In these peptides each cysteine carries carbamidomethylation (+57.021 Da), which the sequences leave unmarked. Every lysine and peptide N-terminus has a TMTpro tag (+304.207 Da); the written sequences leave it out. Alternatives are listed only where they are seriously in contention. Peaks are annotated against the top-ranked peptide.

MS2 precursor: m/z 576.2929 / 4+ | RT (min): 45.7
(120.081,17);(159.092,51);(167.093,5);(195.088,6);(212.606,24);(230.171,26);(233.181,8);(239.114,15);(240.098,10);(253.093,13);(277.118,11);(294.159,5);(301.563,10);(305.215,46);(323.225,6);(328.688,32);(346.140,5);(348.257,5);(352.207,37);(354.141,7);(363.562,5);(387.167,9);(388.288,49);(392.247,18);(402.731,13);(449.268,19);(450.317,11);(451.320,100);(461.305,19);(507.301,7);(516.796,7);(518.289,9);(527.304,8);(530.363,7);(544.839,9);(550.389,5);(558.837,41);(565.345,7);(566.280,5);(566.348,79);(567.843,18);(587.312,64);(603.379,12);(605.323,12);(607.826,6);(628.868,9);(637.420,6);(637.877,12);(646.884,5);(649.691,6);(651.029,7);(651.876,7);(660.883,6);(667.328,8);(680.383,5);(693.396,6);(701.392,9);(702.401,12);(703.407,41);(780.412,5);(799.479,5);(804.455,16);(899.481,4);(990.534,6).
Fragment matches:
* 451.32 = y1 +K
* 566.35 = y2 +D
* 703.41 = y3 +H
* 352.21 = y3 2+
* 804.46 = y4 +T
* 402.73 = y4 2+
* 990.53 = y5 +W
* 507.30 = y7 3+ +PK
* 392.25 = b1 +S
* 449.27 = b2 +G
* 518.29 = b3-H3PO4
* 607.83 = b6-H3PO4 2+
* 354.14 = internal THD
* 159.09 = Imm-W
* 305.22 = tag ion
Call: SGS(ph)S(ph)PKWTHDK
Confidence in the match: high, 99%
Elemental formula: C77[13C]21H157N19[15N]6O33P2
Share of listed intensity explained: 43%
Bonds covered: 8 of 10
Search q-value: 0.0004
Protein: Bcl-2-associated transcription factor 1 (Bclaf1, Q8K019)
Taxon: Mus musculus
Observed mass: 2301.142 Da

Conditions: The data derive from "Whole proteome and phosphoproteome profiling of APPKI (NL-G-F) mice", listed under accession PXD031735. Species sampled: Mus musculus. Recorded for this sample: material: brain. Protein cleavage by trypsin. Run on Q Exactive HF, fragmented with HCD.